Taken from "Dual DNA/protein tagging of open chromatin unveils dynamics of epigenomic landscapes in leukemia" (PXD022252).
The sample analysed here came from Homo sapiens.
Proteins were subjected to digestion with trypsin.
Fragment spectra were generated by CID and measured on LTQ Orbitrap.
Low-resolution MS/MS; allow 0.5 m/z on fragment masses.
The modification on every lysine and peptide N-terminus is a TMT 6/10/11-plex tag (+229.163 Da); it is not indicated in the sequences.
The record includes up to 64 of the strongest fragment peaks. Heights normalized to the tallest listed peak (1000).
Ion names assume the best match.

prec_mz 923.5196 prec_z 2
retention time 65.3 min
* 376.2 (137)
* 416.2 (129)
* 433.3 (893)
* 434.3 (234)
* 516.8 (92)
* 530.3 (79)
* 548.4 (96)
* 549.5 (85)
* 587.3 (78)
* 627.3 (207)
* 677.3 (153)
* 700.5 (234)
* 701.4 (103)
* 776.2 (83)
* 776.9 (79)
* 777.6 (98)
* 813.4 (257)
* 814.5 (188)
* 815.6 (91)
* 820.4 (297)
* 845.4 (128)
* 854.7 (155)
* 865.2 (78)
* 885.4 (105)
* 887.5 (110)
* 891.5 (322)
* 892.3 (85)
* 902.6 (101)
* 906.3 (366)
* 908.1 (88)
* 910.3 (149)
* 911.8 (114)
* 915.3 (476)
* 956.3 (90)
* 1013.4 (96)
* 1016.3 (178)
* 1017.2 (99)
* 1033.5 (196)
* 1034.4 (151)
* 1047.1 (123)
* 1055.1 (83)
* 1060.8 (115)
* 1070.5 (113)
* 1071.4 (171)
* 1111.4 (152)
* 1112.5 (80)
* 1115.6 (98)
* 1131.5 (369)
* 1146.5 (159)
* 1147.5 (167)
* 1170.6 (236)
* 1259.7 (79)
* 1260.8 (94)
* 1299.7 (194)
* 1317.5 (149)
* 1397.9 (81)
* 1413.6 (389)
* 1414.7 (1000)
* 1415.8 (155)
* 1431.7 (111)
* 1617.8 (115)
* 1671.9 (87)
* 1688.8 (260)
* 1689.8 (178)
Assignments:
433.3: y2
915.3: p-NH3 2+
1413.6: b11
813.4: b6
434.3: y2 13C
700.5: b5
1033.5: y7
1146.5: y8
677.3: y4
1034.4: y7 13C
376.2: y1
416.2: b2
1070.5: b8
701.4: b5 13C
776.2: y5
1259.7: y9
587.3: b4
Likeliest peptide: SVNGLIQEVEDGK, probability 99%
Mods: only the fixed ones
Matched intensity: 34%
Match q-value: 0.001
Protein: Centromere protein F (CENPF, P49454)
Location: 2502-2514
Protein's organism: Homo sapiens